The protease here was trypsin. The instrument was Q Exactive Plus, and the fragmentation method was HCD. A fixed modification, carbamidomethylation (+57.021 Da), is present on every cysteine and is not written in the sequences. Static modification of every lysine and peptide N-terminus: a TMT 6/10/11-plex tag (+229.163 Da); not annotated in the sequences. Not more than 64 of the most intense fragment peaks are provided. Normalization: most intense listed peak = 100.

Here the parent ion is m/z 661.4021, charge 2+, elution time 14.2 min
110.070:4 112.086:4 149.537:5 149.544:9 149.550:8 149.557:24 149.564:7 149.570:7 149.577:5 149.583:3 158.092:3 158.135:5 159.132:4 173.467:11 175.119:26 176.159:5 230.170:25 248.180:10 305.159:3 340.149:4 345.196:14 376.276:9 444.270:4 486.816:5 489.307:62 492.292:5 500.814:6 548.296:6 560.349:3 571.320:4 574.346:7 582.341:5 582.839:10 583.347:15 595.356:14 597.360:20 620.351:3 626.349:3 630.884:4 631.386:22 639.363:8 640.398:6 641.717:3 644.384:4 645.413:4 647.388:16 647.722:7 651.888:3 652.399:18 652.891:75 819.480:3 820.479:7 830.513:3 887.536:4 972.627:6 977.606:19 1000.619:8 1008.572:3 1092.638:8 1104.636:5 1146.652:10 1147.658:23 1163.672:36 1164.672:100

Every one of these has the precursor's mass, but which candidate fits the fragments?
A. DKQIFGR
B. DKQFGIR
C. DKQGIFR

The answer is DKQGIFR, option C.

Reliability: very high
Peak labels: R-NH3 immonium = 112.09, y1-NH3 = 158.09, y1 = 175.12, cleaved tag = 230.17, y2-NH3 = 305.16, b1 = 345.20, b4++ = 444.27, y6++ = 489.31, y4 = 492.29, b5++ = 500.81, b6++ = 574.35, y5 = 620.35, parent-H2O++ = 652.40, parent-NH3++ = 652.89, b3 = 830.51, b4 = 887.54, a5 = 972.63, y6 = 977.61, b5 = 1000.62